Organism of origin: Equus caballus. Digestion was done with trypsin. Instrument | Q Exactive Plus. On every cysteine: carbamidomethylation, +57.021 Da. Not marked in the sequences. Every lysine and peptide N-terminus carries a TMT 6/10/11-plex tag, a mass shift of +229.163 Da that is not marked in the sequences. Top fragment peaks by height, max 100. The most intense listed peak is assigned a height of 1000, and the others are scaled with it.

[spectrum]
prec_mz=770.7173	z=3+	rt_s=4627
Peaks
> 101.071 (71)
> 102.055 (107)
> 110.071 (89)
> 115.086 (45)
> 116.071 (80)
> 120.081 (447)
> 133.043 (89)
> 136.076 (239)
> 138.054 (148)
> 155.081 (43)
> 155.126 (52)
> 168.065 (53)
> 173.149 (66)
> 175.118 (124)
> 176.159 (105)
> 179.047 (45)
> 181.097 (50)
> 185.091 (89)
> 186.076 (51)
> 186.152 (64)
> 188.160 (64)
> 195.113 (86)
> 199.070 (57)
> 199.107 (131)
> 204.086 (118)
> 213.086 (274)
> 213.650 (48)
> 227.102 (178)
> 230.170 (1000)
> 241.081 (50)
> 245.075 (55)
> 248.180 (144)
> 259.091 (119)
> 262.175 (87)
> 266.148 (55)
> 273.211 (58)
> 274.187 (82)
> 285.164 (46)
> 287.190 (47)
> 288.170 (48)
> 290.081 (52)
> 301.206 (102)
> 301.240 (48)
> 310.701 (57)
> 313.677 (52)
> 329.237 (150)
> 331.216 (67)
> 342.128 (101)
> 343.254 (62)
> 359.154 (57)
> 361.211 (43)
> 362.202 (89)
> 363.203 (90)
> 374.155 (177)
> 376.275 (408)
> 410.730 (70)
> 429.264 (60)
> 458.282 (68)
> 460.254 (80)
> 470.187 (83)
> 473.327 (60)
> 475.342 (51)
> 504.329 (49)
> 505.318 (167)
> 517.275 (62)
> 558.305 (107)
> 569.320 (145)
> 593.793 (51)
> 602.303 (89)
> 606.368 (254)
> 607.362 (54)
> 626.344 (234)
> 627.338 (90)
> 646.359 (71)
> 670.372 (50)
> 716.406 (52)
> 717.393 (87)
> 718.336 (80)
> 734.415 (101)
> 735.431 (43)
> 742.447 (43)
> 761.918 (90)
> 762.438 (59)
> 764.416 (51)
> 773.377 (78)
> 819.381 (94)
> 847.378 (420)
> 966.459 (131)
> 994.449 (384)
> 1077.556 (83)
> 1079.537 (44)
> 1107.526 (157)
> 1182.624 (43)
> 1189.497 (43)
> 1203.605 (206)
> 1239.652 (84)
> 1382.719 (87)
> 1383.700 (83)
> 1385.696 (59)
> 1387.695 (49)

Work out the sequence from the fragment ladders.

Precursor at m/z 770.7173 and 3+, hence neutral mass 2309.130 Da.

Series: y; read from: C-terminus; start: water plus a proton (19.018):
y1 376.275: +357.257 = K(+229.16)
y2 505.318: +129.043 = E
y3 606.368: +101.050 = T
y4 734.415: +128.047 = Q
y ion 1203.605: +469.190 = an unresolved gap
Going from the last y ion to the whole peptide (MH+): 1106.53 = an unresolved gap

For the b series, read from the N-terminus and start from a proton (1.007):
b1 301.206: +300.199 = A with the terminal +229.16
b2 429.264: +128.058 = Q
b3 558.305: +129.041 = E
b4 718.336: +160.031 = C(+57.02)
b5 847.378: +129.042 = E
b6 994.449: +147.071 = F
b7 1107.526: +113.077 = L/I

Sequence with mass gaps: AQECEFL{469.190}QTEK. L = Leu or Ile.

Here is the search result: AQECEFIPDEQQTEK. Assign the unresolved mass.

PDEQ weighs 469.181, for the gap of 469.190.
Total: 2309.125 Da calculated, 2309.130 Da from the precursor.

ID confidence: 99%
Fragment matches: tag ion at 230.170; immonium F at 120.081; b5 at 847.378; y1 at 376.275; b6 at 994.449; y3 at 606.368; y8 at 1203.605; y2 at 505.318; b7 at 1107.526; b3 at 558.305; immonium E at 102.055; b1 at 301.206; internal PDE at 342.128; y4 at 734.415; a5 at 819.381; y8^2 at 602.303; immonium C(cam) at 133.043; y4-17 at 717.393; internal PDEQ at 470.187; b4 at 718.336; immonium Q at 101.071; b2 at 429.264; a1 at 273.211; internal QTE at 359.154; y4-18 at 716.406; y8-17^2 at 593.793; a7 at 1079.537